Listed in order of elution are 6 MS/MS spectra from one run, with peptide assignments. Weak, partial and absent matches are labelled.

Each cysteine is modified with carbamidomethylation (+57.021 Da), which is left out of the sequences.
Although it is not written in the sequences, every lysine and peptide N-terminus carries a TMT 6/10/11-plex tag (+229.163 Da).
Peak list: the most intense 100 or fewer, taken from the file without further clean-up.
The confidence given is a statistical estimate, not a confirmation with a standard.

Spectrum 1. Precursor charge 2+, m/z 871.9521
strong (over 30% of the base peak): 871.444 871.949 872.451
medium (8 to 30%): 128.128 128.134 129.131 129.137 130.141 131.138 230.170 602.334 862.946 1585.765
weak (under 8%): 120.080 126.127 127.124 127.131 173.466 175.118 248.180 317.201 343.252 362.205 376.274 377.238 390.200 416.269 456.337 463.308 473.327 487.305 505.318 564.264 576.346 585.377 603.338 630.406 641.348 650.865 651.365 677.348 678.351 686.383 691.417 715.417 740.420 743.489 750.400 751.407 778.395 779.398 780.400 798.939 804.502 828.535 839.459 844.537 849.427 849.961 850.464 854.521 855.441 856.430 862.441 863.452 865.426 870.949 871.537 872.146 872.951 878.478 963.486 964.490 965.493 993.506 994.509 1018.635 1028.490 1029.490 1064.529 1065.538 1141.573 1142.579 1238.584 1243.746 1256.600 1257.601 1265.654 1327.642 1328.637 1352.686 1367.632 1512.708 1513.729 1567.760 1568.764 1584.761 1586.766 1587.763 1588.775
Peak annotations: y1 +R (175.118), y9 (963.486), y10 +T (1064.529), b1 +C (390.200), b3 +SS (564.264), b4 +L (677.348), b5 +T (778.395), a1 (362.205), a5 (750.400), imm F (120.080), intact tag (230.170), reporter (126.127), reporter (127.124), reporter (127.131), reporter (128.128), reporter (128.134), reporter (129.131), reporter (129.137), reporter (130.141), reporter (131.138), b4 iso1 (678.351), a5 iso1 (751.407), b5 iso1 (779.398), b5 iso2 (780.400), y9 iso1 (964.490), y9 iso2 (965.493), y10 iso1 (1065.538)
Rank 1: CSSLTPASASFLDR with an M+2 precursor - 0.90
Theoretical neutral mass: 1739.8715 Da
Explained intensity: 25%
Species: Chaetomium thermophilum
Residues whose order the peaks leave open: P6-D13

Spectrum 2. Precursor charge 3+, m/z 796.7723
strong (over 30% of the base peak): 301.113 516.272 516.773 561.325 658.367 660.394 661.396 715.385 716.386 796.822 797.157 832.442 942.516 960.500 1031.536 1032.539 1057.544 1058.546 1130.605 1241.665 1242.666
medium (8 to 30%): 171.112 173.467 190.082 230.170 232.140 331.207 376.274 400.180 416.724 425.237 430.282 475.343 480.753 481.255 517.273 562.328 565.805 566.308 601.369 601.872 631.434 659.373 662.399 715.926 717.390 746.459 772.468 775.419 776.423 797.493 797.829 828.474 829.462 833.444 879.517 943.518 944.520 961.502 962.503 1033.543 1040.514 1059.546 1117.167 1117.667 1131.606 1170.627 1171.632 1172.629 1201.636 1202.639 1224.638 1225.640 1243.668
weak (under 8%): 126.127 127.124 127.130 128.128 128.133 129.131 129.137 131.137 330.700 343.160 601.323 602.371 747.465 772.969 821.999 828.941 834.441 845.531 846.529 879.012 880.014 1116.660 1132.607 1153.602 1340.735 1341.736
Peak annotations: y2 +GR (232.140), y3 +V (331.207), y6 +PMV (658.367), y7 +G (715.385), y8 +L (828.474), y9 +N (942.516), y10 +D (1057.544), y11 +L (1170.627), y12 +A (1241.665), y13 +V (1340.735), b2 +TV (430.282), y10-NH3 (1040.514), y11-NH3 (1153.602), y12-NH3 (1224.638), int. LDN (343.160), int. DNLG (400.180), intact tag (230.170), reporter (126.127), reporter (127.124), reporter (127.130), reporter (128.128), reporter (128.133), reporter (129.131), reporter (129.137), reporter (131.137), y6 iso1 (659.373), y7 iso1 (716.386), y7 iso2 (717.390), y9 iso1 (943.518), y9 iso2 (944.520), y10 iso1 (1058.546), y10 iso2 (1059.546), y11 iso1 (1171.632), y11 iso2 (1172.629), y12-NH3 iso1 (1225.640), y12 iso1 (1242.666), y12 iso2 (1243.668), y13 iso1 (1341.736)
Rank 1: TVM(+15.99)VNGQAVALDNLGPMVVGR with an M+2 precursor - 0.60; alternatively TVM(+15.99)VN(+0.98)GQAVALDNLGPMVVGR with an M+1 precursor - 0.25
Species: Chaetomium thermophilum

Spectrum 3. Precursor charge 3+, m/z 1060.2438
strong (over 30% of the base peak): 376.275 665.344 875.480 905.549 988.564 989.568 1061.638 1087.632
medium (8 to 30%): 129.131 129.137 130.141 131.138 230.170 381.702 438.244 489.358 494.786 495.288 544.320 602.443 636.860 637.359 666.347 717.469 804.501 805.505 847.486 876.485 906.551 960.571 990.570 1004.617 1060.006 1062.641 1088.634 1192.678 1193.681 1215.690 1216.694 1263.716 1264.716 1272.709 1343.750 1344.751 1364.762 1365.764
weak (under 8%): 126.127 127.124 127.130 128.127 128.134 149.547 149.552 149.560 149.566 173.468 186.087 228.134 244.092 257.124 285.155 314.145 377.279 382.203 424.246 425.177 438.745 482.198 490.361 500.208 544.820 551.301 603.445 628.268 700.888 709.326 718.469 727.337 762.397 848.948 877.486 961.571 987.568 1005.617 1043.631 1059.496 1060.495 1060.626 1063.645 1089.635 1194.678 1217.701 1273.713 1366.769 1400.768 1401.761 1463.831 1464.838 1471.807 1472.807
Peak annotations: y1 +K (376.275), y2 +L (489.358), y3 +L (602.443), y4 +D (717.469), y5 +S (804.501), y6 +T (905.549), y7 +V (1004.617), y9 +MG (1192.678), y10 +A (1263.716), y11 +T (1364.762), y12 +V (1463.831), b3 +YGT (551.301), b4 +N (665.344), b5 +P (762.397), b6 +L (875.480), b7 +I (988.564), b8 +V (1087.632), b9 +Q (1215.690), b10 +G (1272.709), b11 +A (1343.750), b12 +G (1400.768), b13 +A (1471.807), y8-H2O (1043.631), a6 (847.486), a7 (960.571), int. QG (186.087), int. VQ (228.134), int. GGE (244.092), int. QGA (257.124), int. VQG (285.155), int. QGAG (314.145), intact tag (230.170), reporter (126.127), reporter (127.124), reporter (127.130), reporter (128.127), reporter (128.134), reporter (129.131), reporter (129.137), reporter (130.141), reporter (131.138), y1 iso1 (377.279), y2 iso1 (490.361), y3 iso1 (603.445), b4 iso1 (666.347), y4 iso1 (718.469), y5 iso1 (805.505), b6 iso1 (876.485), b6 iso2 (877.486), y6 iso1 (906.551), a7 iso1 (961.571), b7 iso1 (989.568), b7 iso2 (990.570), y7 iso1 (1005.617), b8 iso1 (1088.634), b8 iso2 (1089.635), y9 iso1 (1193.681), y9 iso2 (1194.678), b9 iso1 (1216.694), b9 iso2 (1217.701), y10 iso1 (1264.716), b10 iso1 (1273.713), b11 iso1 (1344.751), y11 iso1 (1365.764), y11 iso2 (1366.769), b12 iso1 (1401.761), y12 iso1 (1464.838), b13 iso1 (1472.807)
Rank 1: YGTNPLIVQGAGAGGEVTAMGVTSDLLK with an M+1 precursor - 0.99
Theoretical neutral mass: 3176.7157 Da
Explained intensity: 77%
Species: Chaetomium thermophilum
Residues whose order the peaks leave open: Y1-T3, G14-E16, M20-G21

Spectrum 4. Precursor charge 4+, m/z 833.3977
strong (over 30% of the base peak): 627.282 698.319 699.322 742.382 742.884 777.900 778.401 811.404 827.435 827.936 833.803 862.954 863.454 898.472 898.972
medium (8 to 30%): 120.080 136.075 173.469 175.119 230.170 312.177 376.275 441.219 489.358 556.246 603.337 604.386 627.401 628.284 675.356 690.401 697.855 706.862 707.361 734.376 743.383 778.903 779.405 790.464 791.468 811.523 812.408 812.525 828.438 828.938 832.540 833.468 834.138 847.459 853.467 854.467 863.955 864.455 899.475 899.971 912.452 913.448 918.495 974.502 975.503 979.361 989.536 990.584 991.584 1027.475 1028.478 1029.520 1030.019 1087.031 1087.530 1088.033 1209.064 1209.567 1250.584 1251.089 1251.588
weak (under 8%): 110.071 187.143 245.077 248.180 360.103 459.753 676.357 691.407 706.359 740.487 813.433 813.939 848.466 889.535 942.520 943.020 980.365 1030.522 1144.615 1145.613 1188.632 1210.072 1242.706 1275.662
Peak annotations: y1 +R (175.119), y2 +H (312.177), y3 +E (441.219), y4 +D (556.246), y5 +A (627.282), y6 +A (698.319), y7 +I (811.404), y8 +T (912.452), y9 +D (1027.475), b3 +LME (603.337), b4 +M (734.376), b5 +L (847.459), b6 +A (918.495), b7 +A (989.536), b9 +QA (1188.632), b10 +S (1275.662), b11^2 +H (706.862), b12^2 +A (742.382), b13^2 +A (777.900), b14^2 +V (827.435), b15^2 +A (862.954), b16^2 +A (898.472), b18^2 +FD (1029.520), b19^2 +D (1087.031), b21^2 +ED (1209.064), b11-H2O^2 (697.855), b22-H2O^2 (1250.584), int. DE (245.077), int. DDE (360.103), imm H (110.071), imm F (120.080), intact tag (230.170), y5 iso1 (628.284), y6 iso1 (699.322), b11^2 iso1 (707.361), b12^2 iso1 (742.884), b12^2 iso2 (743.383), b13^2 iso1 (778.401), b13^2 iso2 (778.903), b13^2 iso3 (779.405), y7 iso1 (812.408), b14^2 iso1 (827.936), b14^2 iso2 (828.438), b14^2 iso3 (828.938), b5 iso1 (848.466), b15^2 iso1 (863.454), b15^2 iso2 (863.955), b15^2 iso3 (864.455), b16^2 iso1 (898.972), b16^2 iso2 (899.475), b16^2 iso3 (899.971), y8 iso1 (913.448), y9 iso1 (1028.478), b18^2 iso1 (1030.019), b18^2 iso2 (1030.522), b19^2 iso1 (1087.530), b19^2 iso2 (1088.033), b21^2 iso1 (1209.567), b21^2 iso2 (1210.072), b22-H2O^2 iso1 (1251.089), b22-H2O^2 iso2 (1251.588)
Rank 1: LMEMLAAQASHAAVAAFDDEDTIAADEHR with an M+2 precursor - 0.99
Theoretical neutral mass: 3327.5703 Da
Explained intensity: 74%
Species: Chaetomium thermophilum
Residues whose order the peaks leave open: L1-E3, Q8-A9, F17-D18

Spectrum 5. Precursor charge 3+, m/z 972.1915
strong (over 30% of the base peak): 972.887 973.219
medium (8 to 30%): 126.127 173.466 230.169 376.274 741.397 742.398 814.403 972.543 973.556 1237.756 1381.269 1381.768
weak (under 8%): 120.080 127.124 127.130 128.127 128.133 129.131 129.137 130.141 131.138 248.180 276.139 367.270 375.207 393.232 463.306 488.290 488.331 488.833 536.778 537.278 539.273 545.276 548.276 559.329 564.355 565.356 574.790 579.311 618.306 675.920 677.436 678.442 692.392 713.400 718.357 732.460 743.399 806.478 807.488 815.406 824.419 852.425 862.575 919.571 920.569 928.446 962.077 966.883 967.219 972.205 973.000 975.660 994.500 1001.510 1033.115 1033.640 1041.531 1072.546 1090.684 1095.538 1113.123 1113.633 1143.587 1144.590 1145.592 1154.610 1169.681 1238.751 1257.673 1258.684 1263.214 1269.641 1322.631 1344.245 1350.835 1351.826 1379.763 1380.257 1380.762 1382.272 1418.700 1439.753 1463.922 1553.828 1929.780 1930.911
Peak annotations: y1 +K (376.274), y2 +S (463.306), y3 +T (564.355), y4 +L (677.436), y5 +E (806.478), y6 +I (919.571), b3 +EGE (545.276), b5 +PV (741.397), b7 +PY (1001.510), b8 +A (1072.546), b9 +A (1143.587), a5 (713.400), imm F (120.080), intact tag (230.169), reporter (126.127), reporter (127.124), reporter (127.130), reporter (128.127), reporter (128.133), reporter (129.131), reporter (129.137), reporter (130.141), reporter (131.138), y3 iso1 (565.356), y4 iso1 (678.442), b5 iso1 (742.398), b5 iso2 (743.399), y5 iso1 (807.488), y6 iso1 (920.569), b9 iso1 (1144.590), b9 iso2 (1145.592)
Rank 1: EGEPVPYAALCQTFSLIELTSK with an M+3 precursor - 0.98
Theoretical neutral mass: 2910.5454 Da
Explained intensity: 29%
Species: Chaetomium thermophilum
Residues whose order the peaks leave open: E1-E3, P4-V5, P6-Y7, L10-L16

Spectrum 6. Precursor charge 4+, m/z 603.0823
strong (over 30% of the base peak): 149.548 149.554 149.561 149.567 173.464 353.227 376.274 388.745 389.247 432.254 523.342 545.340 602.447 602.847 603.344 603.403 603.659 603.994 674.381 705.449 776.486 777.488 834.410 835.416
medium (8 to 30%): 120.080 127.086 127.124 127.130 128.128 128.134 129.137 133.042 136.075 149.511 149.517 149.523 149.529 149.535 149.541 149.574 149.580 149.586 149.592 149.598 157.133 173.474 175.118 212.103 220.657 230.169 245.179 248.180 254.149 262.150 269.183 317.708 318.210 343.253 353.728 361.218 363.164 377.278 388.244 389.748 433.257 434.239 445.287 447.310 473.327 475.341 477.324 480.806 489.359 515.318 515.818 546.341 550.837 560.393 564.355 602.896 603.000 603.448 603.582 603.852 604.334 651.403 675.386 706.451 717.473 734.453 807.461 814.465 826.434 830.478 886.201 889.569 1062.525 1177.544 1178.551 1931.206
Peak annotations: y1 +R (175.118), y2 +S (262.150), y3 +V (361.218), y4 +A (432.254), y5 +L (545.340), y6 +E (674.381), y7 +C (834.410), y9 +DI (1062.525), y10 +D (1177.544), b1 +L (343.253), b5 (705.449), b6 +A (776.486), b7 +L (889.569), int. PPPAA (434.239), imm C(cam) (133.042), intact tag (230.169), reporter (127.124), reporter (127.130), reporter (128.128), reporter (128.134), reporter (129.137), y4 iso1 (433.257), y5 iso1 (546.341), y6 iso1 (675.386), b5 iso1 (706.451), b6 iso1 (777.488), y7 iso1 (835.416), y10 iso1 (1178.551)
Rank 1: LPPPAALASAIDDICELAVSR with an M+1 precursor - 0.99
Theoretical neutral mass: 2407.2984 Da
Explained intensity: 30%
Species: Chaetomium thermophilum
Residues whose order the peaks leave open: P2-A5, A8-I11, D13-I14

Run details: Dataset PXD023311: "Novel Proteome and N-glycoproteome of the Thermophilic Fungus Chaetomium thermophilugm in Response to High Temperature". Sample source (organism): Thermochaetoides thermophila. Experimental condition: strain: CGMCC 3.17990; material: mycelium; medium: CCM medium; time: 3 days growth; temperature: 30, 50 and 55 °C mixed in one TMT set; fraction: 10. Enzyme used for proteolysis: trypsin. The instrument in this experiment was Q Exactive Plus; ions were fragmented by HCD.